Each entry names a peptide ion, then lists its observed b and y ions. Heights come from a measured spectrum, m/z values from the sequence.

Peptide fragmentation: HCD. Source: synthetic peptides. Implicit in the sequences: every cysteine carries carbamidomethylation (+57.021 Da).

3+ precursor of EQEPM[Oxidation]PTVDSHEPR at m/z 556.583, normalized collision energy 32
175.12 3 y1
258.11 16 b2
269.64 4 y4^2
272.17 46 y2
313.16 16 y5^2
370.67 6 y6^2
387.15 4 b3
401.21 8 y3
420.20 7 y7^2
470.73 6 y8^2
484.20 3 b4
519.25 100 y9^2
538.27 8 y4
592.77 15 y10^2
625.31 20 y5
641.30 45 y11^2
740.33 26 y6
839.40 18 y7
940.45 9 y8
1037.50 74 y9

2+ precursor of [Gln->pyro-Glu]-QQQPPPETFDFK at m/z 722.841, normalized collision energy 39
147.11 33 y1
240.10 100 b2
294.18 71 y2
368.16 48 b3
409.21 14 y3
442.21 13 y7^2
465.21 5 b4
490.74 25 y8^2
539.27 4 y9^2
556.28 11 y4
657.32 22 y5
786.37 6 y6
883.42 54 y7
980.47 67 y8
1077.53 24 y9

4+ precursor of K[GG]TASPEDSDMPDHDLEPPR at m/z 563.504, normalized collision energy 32
175.12 11 y1
251.63 2 b4^2
272.17 5 y2
300.16 6 b5^2
344.19 7 b2
364.68 3 b6^2
369.22 87 y3
415.23 16 b3
422.20 2 b7^2
432.22 33 y7^2
465.71 2 b8^2
489.74 11 y8^2
498.27 13 y4
502.26 88 b4
538.26 100 y9^2
583.92 15 y15^3
599.31 10 b5
603.78 53 y10^2
611.35 24 y5
661.30 21 y11^2
704.81 25 y12^2
726.38 30 y6
728.36 17 b6
762.33 42 y13^2
763.31 13 b13^2
826.85 11 y14^2
843.38 8 b7
863.44 19 y7
875.37 5 y15^2
978.46 12 y8
1045.44 7 b9
1075.52 39 y9

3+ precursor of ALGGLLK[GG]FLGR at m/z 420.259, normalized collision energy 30
175.12 9 y1
185.13 23 b2
232.14 44 y2
242.15 1 b3
299.17 6 b4
345.22 35 y3
367.72 10 y5^2
412.26 5 b5
424.26 24 y6^2
480.80 31 y7^2
492.29 100 y4
509.31 9 y8^2
525.34 2 b6
537.82 9 y9^2
594.37 2 y10^2
734.43 65 y5
767.48 1 b7
847.51 28 y6
960.60 3 y7
1074.64 2 y9

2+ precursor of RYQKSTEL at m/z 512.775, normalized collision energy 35
132.10 23 y1
261.14 12 y2
320.17 16 b2
332.18 15 b5^2
382.71 33 b6^2
447.23 31 b7^2
448.23 100 b3
449.22 14 y4
576.33 83 b4
577.32 22 y5
663.36 33 b5
764.40 34 b6
893.45 25 b7

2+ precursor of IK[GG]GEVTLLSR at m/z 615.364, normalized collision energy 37
175.12 8 y1
262.15 8 y2
356.23 3 b2
375.24 7 y3
413.25 1 b3
488.32 6 y4
542.29 1 b4
558.82 11 y9^2
589.37 18 y5
688.44 19 y6
742.41 1 b6
817.48 12 y7
855.49 1 b7
874.50 100 y8
1116.64 12 y9

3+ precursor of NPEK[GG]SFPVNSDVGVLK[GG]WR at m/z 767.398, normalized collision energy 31
175.12 9 y1
212.10 6 b2
341.15 6 b3
358.71 4 y4^2
361.20 16 y2
408.25 1 y5^2
436.76 2 y6^2
457.72 2 b7^2
486.29 3 y7^2
507.26 3 b8^2
564.28 2 b9^2
583.28 5 b4
587.32 2 y9^2
603.34 28 y3
607.79 1 b10^2
644.34 2 y10^2
665.31 9 b11^2
670.32 5 b5
716.42 47 y4
742.40 6 y12^2
815.49 16 y5
815.94 2 y13^2
817.38 15 b6
872.51 100 y6
971.58 22 y7
1013.51 11 b8
1086.61 12 y8
1127.55 2 b9
1173.64 14 y9
1287.68 13 y10
1329.61 2 b11
1386.75 2 y11
1483.80 1 y12

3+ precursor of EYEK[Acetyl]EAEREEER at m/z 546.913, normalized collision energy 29
175.12 7 y1
293.11 4 b2
304.16 15 y2
359.68 9 y5^2
424.20 11 y6^2
433.20 3 y3
459.72 52 y7^2
524.24 100 y8^2
562.25 3 y4
609.29 93 y9^2
673.81 100 y10^2
755.34 9 y11^2

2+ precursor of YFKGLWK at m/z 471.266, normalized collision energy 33
147.11 43 y1
311.14 9 b2
316.20 5 y5^2
333.19 64 y2
389.73 16 y6^2
439.23 2 b3
446.28 14 y3
496.26 10 b4
503.30 85 y4
609.34 10 b5
631.39 100 y5
778.46 57 y6
795.42 5 b6

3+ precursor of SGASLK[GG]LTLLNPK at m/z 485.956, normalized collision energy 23
145.06 25 b2
147.11 5 y1
216.10 12 b3
244.17 14 y2
292.69 10 y5^2
303.13 7 b4
329.68 13 b6^2
343.22 17 y6^2
358.21 18 y3
386.22 10 b7^2
399.76 4 y7^2
416.21 11 b5
436.75 23 b8^2
471.29 67 y4
520.83 15 y8^2
577.37 13 y9^2
584.38 76 y5
620.88 24 y10^2
656.40 26 y11^2
658.35 31 b6
684.91 12 y12^2
685.42 100 y6
771.44 18 b7
798.51 30 y7
872.48 13 b8